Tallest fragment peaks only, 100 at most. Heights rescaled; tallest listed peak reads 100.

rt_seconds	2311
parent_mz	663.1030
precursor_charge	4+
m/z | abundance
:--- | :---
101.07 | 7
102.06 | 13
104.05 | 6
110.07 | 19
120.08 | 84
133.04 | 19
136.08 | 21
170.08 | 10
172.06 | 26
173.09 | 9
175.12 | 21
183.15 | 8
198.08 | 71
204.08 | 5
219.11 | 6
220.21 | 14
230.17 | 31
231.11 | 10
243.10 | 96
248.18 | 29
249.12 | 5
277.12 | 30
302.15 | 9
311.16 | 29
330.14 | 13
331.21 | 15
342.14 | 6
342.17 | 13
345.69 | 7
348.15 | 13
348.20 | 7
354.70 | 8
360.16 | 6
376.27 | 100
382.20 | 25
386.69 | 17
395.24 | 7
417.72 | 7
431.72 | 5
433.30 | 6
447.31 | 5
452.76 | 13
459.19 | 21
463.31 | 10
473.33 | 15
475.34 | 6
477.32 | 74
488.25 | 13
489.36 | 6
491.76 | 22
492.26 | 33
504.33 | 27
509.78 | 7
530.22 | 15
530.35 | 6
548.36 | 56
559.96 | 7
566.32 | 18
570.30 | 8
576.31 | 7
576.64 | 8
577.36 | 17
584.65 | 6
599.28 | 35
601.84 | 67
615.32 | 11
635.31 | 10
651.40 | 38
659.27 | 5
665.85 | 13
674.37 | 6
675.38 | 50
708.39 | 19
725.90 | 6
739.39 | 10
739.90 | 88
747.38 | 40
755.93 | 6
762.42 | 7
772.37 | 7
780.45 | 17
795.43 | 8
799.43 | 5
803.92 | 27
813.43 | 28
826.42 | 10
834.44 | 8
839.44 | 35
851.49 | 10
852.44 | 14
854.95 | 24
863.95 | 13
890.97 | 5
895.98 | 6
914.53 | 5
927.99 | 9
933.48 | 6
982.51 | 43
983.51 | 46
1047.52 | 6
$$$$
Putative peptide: (tmt)-SK(tmt)DDNLAFEFTAGSC(cam)ATK(tmt)
Confidence in the match: 0.99
Modifications: a TMT 6/10/11-plex tag on the N-terminus, a TMT 6/10/11-plex tag on K2, carbamidomethylation on C15 and a TMT 6/10/11-plex tag on K18
Elemental formula: C107[13C]12H188N25[15N]3O37S
Theoretical neutral mass: 2648.3725 Da
Precursor mass error: +3.9 ppm
Cleavages seen: 15 of 17
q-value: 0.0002
Organism: Oceanidesulfovibrio marinus
Measured neutral mass: 2648.383 Da
Fragment matches: 376.27: y1; 739.90: b9^2; 120.08: imm. F; 477.32: y2; 601.84: b7^2; 548.36: y3; 675.38: b8^2; 230.17: whole tag; 813.43: b10^2; 854.95: b11-H2O^2; 708.39: y4; 133.04: imm. C(cam); 566.32: b6^2; 852.44: y6; 330.14: internal AFE-H2O; 348.15: internal AFE; 863.95: b11^2; 102.06: imm. E; 452.76: b4^2; 927.99: b13^2; 354.70: y4^2; 834.44: y6-H2O; 795.43: y5; 345.69: y4-H2O^2; 395.24: b3^2; 509.78: b5^2; 417.72: y6-H2O^2; 530.35: y3-H2O

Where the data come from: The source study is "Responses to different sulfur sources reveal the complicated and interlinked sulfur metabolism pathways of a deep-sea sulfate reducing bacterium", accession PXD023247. Organism of origin: Oceanidesulfovibrio marinus. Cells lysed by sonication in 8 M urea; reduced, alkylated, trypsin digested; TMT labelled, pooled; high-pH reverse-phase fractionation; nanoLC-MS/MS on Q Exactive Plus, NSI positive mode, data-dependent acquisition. Sample details: run type: fraction series; strain: CS1; material: cells. Proteins were proteolysed with trypsin. Precursors were fragmented using HCD; instrument: Q Exactive Plus.